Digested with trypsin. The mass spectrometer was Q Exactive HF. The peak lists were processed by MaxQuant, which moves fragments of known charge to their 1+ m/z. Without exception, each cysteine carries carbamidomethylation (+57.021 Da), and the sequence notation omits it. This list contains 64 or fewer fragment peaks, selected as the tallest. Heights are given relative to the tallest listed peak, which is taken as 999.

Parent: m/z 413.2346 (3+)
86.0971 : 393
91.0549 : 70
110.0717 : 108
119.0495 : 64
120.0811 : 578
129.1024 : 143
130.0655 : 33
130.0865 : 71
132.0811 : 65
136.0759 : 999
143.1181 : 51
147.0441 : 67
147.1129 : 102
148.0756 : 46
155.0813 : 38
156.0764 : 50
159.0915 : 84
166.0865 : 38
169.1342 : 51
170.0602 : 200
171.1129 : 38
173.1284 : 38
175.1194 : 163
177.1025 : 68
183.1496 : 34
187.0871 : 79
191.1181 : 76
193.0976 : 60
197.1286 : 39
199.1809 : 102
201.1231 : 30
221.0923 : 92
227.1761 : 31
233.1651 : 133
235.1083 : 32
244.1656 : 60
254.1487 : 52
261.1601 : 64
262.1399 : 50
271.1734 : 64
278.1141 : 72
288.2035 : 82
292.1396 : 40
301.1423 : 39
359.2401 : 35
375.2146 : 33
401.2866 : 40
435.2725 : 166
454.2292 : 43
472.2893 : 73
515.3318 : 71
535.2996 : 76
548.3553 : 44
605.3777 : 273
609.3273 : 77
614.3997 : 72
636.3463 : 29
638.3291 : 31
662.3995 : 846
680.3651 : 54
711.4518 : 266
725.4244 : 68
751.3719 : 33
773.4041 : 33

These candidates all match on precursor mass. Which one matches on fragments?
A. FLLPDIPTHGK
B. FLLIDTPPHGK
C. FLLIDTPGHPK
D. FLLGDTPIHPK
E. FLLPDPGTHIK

Answer: C

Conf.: 99%
What each peak is: Imm-F (120.0811) | Imm-L/I (86.0971) | y(1)-H2O (129.1024) | a(2) (233.1651) | Imm-H (110.0717) | y(1) (147.1129) | y(5) (535.2996) | y(3) 2+ (191.1181) | y(1)-NH3 (130.0865) | b(2) (261.1601) | y(2) (244.1656) | internal-PGH (292.1396) | y(7) (751.3719) | y(6) (636.3463)